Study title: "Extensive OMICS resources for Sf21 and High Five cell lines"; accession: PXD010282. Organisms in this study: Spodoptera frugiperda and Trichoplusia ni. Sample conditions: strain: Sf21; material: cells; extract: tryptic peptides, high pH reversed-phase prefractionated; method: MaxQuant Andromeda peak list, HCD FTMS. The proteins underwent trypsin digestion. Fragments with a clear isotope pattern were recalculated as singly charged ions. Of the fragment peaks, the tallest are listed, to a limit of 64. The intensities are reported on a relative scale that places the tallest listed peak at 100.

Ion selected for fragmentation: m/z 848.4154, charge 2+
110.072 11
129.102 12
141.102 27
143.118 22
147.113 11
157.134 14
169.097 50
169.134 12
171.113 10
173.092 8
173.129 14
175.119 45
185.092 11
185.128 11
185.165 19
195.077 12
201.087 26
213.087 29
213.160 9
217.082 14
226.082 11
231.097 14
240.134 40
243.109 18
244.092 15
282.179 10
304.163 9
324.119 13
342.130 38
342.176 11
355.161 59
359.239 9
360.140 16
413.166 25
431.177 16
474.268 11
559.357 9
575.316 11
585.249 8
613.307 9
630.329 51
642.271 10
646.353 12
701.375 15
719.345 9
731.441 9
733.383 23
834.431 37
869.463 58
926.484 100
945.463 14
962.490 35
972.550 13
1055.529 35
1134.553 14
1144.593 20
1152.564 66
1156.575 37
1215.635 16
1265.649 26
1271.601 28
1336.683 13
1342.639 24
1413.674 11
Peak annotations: y1+ (175.119) | b2-H2O+ (213.087) | b2+ (231.097) | y2+ (304.163) | b3-H2O+ (342.130) | b3+ (360.140) | b4-H2O+ (413.166) | b4+ (431.177) | y4+ (474.268) | y5+ (575.316) | y6+ (646.353) | y7+ (733.383) | y8+ (834.431) | y9-NH3+ (945.463) | y9+ (962.490) | y10-H2O+ (1134.553) | y10+ (1152.564) | y11+ (1265.649) | y12+ (1336.683)
Candidates: {"ETEAIW(kyn)QTSATGLER": "probable, 90%"}
Modifications: oxidation to kynurenine on W6
Formula: C71H114N20O28
Precursor mass error: +3.0 ppm
Cleavages seen: 12 of 14
Neutral mass: 1694.816 Da